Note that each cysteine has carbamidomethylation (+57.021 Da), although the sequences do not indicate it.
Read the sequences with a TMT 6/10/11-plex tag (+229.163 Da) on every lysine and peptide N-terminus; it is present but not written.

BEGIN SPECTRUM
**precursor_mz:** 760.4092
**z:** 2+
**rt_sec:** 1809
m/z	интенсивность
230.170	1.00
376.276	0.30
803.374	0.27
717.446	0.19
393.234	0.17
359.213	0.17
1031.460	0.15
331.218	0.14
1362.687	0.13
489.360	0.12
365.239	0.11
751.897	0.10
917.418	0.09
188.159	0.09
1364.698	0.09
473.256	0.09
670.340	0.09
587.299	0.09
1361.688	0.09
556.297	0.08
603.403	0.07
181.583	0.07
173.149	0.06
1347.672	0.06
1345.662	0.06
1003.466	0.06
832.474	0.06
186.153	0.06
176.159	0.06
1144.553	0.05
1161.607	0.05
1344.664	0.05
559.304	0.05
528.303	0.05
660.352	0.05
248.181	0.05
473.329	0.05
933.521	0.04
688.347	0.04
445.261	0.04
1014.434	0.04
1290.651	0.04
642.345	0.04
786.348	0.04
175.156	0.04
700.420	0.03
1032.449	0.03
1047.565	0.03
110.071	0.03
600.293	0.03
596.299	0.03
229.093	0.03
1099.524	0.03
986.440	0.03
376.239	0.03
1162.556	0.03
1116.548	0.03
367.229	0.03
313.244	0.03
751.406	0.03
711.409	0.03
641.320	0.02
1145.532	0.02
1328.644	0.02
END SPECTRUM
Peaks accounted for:
- y1, 376.28
- y2, 489.36
- y3, 603.40
- y4, 717.45
- y5, 832.47
- y6, 933.52
- y7, 1047.57
- y8, 1161.61
- b1, 359.21
- b2, 473.26
- b3, 587.30
- b4, 688.35
- b5, 803.37
- b6, 917.42
- b7, 1031.46
- b8, 1144.55
- y4-NH3, 700.42
- b4-H2O, 670.34
- b5-NH3, 786.35
- b7-NH3, 1014.43
- a1, 331.22
- a2, 445.26
- a3, 559.30
- a4, 660.35
- a7, 1003.47
- a8, 1116.55
- p-H2O++, 751.41
- p-NH3++, 751.90
- int NN, 229.09
- cleaved tag, 230.17
What it could be:
1) ENNTDNNLK, probability 0.99
Modified residues: only the fixed ones
Share of listed intensity explained: 66%
Backbone bonds with an ion: 8 of 8
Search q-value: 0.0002
Taxon: Plasmodium falciparum
Stretches of unproven order: none

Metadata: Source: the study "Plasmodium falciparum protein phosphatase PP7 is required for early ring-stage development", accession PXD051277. The sample comes from Plasmodium falciparum 3D7. Conditions of this sample: strain: 3D7 DiCre PP7-HA:loxP; material: schizonts (saponin-lysed parasite pellet); medium: RPMI 1640 with Albumax II in human erythrocytes; extract: SMOAC phosphopeptide enrichment, basic reversed-phase fractionation; tmt channels: vehicle (DMSO) vs rapamycin-induced PP7 disruption, 5 each; fraction: fraction 4. The digest was prepared with trypsin. MS2 spectra: HCD, acquired on Orbitrap Eclipse.